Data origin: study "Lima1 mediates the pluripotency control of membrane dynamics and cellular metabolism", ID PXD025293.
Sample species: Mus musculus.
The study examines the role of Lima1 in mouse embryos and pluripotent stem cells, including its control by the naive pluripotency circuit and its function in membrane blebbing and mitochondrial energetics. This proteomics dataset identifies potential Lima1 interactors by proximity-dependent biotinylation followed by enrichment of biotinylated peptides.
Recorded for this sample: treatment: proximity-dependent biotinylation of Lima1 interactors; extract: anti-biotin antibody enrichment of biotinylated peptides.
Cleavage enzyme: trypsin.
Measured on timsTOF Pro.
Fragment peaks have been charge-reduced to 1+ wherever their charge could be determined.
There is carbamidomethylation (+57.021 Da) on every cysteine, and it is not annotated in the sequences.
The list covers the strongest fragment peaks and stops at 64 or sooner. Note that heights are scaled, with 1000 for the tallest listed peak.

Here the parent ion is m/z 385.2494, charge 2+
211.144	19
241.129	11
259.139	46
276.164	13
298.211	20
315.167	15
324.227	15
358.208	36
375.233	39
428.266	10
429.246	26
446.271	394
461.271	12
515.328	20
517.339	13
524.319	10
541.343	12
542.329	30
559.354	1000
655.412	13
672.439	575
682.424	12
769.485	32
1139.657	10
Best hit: PIIAVTR
Confidence: firm
Modified residues: none
Chemical formula: C35H64N10O9
Mass error: -2.0 ppm
Explained intensity: 95%
Cleavages seen: 5 of 6
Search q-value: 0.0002
From protein: Pyruvate kinase PKM (Pkm, P52480)
Peptide ends: one end was not made by the enzyme
Fragment matches:
211.144	19 (b(2))
241.129	11 (unassigned)
259.139	46 (y(2)-NH3)
276.164	13 (y(2))
298.211	20 (internal-IIA)
315.167	15 (unassigned)
324.227	15 (b(3))
358.208	36 (y(3)-NH3)
375.233	39 (y(3))
428.266	10 (unassigned)
429.246	26 (y(4)-NH3)
446.271	394 (y(4))
461.271	12 (unassigned)
515.328	20 (unassigned)
517.339	13 (unassigned)
524.319	10 (unassigned)
541.343	12 (y(5)-H2O)
542.329	30 (y(5)-NH3)
559.354	1000 (y(5))
655.412	13 (y(6)-NH3)
672.439	575 (y(6))
682.424	12 (unassigned)
769.485	32 (p)
1139.657	10 (unassigned)